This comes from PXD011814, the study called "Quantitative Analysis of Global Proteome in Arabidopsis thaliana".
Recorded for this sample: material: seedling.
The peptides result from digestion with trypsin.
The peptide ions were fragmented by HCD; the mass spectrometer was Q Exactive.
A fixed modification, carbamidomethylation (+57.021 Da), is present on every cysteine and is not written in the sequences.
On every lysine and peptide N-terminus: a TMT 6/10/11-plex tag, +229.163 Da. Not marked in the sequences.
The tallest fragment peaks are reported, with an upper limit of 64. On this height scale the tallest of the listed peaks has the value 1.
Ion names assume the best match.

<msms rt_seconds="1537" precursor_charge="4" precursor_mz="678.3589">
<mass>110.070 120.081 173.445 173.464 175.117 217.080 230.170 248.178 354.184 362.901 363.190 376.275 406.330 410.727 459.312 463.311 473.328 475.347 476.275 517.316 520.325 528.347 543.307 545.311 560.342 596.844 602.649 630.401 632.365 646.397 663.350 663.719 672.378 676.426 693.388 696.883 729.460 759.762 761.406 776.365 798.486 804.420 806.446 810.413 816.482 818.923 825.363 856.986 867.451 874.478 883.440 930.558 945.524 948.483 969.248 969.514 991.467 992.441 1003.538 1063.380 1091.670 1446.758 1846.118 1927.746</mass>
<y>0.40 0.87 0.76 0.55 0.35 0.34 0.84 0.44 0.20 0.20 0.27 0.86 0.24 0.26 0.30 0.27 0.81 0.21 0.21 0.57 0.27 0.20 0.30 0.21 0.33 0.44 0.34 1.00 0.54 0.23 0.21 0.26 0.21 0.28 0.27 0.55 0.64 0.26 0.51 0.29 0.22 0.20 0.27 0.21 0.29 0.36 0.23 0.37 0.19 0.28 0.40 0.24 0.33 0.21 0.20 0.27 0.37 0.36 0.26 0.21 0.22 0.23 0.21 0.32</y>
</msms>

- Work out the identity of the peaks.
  {"y1": 175.117, "y8++": 596.844, "y9++": 632.365, "y10++": 696.883, "y11++": 761.406, "y12++": 818.923, "y13++": 883.440, "y15++": 991.467, "b3": 517.316, "b4": 630.401, "b5": 729.460, "y12-NH3++": 810.413, "b6-H2O": 798.486, "imm F": 120.081, "cleaved tag": 230.170}

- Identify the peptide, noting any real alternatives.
  TSVLVSEEDEEATFVEPSKR (prob. 0.99)

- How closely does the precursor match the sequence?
  Error in ppm: -1.8 (calculated m/z 678.3601).

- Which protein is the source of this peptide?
  Fructose-1,6-bisphosphatase, cytosolic (CYFBP, Q9MA79), residues 94 to 113; number of other genes with the same peptide: 1.